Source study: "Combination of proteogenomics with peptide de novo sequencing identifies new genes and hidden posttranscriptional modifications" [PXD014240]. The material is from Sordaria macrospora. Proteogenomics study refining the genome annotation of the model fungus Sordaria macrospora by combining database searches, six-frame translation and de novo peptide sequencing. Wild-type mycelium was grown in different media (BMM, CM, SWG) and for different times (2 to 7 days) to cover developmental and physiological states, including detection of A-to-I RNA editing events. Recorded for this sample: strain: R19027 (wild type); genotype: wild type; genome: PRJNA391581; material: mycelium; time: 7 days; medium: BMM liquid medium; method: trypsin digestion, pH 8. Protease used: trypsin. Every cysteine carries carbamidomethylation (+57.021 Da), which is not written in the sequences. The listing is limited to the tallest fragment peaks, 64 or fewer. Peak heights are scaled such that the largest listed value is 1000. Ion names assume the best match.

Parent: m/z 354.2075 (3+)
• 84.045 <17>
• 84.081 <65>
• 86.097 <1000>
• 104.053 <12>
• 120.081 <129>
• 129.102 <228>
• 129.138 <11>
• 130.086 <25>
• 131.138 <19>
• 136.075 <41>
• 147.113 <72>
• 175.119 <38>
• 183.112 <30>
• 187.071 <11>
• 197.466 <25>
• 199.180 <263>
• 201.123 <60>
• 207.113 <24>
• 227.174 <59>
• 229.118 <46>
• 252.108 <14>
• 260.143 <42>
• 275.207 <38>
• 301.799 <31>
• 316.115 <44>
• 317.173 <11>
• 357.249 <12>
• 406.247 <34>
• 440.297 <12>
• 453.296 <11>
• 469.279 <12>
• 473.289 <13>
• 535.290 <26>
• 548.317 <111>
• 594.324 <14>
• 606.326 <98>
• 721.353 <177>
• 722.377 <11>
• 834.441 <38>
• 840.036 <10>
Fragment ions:
84.045: immonium E-H2O
84.081: immonium K-NH3
86.097: immonium L/I
104.053: immonium M
129.102: y1-H2O+
130.086: y1-NH3+
147.113: y1+
187.071: internal DA
199.180: a2+
201.123: internal LD-CO
227.174: b2+
229.118: internal LD
260.143: internal MK
275.207: y2+
316.115: internal DAE
406.247: y3+
535.290: y4+
606.326: y5+
721.353: y6+
834.441: y7+
Suggested sequence: LLLDAEMKK (prob. 99%)
Modifications: none; Calculated mass: 1059.5998 Da; Error: +0.8 ppm; Explained intensity: 80%; Bond coverage: 7 of 8; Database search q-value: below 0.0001; Source protein: Glutathione S-transferase (SMACR_07466, A0A8S8ZD03); Neutral mass: 1059.601 Da; Stretches of unproven order: none